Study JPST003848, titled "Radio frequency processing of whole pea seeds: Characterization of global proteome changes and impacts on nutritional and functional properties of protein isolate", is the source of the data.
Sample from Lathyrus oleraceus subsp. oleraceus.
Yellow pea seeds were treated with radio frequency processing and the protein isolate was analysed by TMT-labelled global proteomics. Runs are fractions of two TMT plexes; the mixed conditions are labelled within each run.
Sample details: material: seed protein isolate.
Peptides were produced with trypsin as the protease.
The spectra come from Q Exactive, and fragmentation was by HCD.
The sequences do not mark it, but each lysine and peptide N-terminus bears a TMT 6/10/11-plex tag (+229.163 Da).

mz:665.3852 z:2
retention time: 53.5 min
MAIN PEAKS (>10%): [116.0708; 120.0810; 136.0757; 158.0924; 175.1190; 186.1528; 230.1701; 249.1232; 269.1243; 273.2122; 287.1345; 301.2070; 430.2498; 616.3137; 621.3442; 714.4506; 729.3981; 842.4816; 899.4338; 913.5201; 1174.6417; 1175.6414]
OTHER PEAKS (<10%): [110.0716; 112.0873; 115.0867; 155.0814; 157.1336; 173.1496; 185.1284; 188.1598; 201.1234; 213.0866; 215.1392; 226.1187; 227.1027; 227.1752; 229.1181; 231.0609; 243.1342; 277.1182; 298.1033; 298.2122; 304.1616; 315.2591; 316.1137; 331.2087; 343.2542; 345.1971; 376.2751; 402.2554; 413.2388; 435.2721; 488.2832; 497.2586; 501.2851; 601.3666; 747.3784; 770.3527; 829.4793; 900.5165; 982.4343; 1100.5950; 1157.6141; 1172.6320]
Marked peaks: 175.1190 [y1], 304.1616 [y2], 488.2832 [y4], 601.3666 [y5], 714.4506 [y6], 829.4793 [y7], 900.5165 [y8], 301.2070 [b1], 430.2498 [b2], 501.2851 [b3], 616.3137 [b4], 729.3981 [b5], 842.4816 [b6], 913.5201 [b7], 158.0924 [y1-17], 287.1345 [y2-17], 273.2122 [a1], 402.2554 [a2], 157.1336 [int. LA-28], 185.1284 [int. LA], 201.1234 [int. DI-28], 215.1392 [int. IE-28], 227.1752 [int. IL], 229.1181 [int. DI], 243.1342 [int. IE], 298.1033 [int. EAD-18], 298.2122 [int. ILA], 316.1137 [int. EAD], 413.2388 [int. ADIL], 112.0873 [imm. R-17], 230.1701 [cleaved tag]
Assignment: AEADILAIER
Posterior probability: 0.99
Molecular formula: C55[13C]4H101N14[15N]O19
Calculated monoisotopic mass: 1328.7503 Da
Precursor mass error: +4.2 ppm
Share of listed intensity explained: 63%
Bond coverage: 9 of 9
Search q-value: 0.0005